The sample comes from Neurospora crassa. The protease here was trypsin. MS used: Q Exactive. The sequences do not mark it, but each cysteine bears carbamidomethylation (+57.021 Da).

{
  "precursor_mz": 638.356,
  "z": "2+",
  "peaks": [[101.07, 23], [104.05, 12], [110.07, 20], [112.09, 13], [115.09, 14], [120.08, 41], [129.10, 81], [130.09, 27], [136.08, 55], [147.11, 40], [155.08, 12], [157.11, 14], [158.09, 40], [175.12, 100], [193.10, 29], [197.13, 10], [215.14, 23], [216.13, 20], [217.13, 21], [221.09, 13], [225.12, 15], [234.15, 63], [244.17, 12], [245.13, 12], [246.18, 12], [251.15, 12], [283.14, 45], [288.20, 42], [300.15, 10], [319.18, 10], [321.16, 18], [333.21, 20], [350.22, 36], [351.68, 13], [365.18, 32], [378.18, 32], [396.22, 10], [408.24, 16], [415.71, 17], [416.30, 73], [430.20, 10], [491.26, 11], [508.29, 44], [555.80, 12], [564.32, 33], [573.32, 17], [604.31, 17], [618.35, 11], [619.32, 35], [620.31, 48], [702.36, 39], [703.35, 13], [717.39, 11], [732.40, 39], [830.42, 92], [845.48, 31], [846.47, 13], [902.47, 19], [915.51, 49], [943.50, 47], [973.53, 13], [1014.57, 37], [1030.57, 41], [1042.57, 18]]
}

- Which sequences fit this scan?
  RPFTAEQIVSK
Assignment confidence: firm

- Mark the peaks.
  830.42 is b7 | 129.10 is y1-H2O | 234.15 is y2 | 915.51 is a8 | 943.50 is b8 | 120.08 is F immonium | 147.11 is y1 | 702.36 is b6 | 1014.57 is a9 | 130.09 is y1-NH3 | 101.07 is Q immonium | 216.13 is y2-H2O | 333.21 is y3 | 1042.57 is b9 | 573.32 is b5 | 415.71 is b7++ | 351.68 is b6++ | 112.09 is R-NH3 immonium

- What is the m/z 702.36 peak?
  The peak at m/z 702.36 is the ion b6, which here means the first 6 residues (RPFTAE), charge 1+.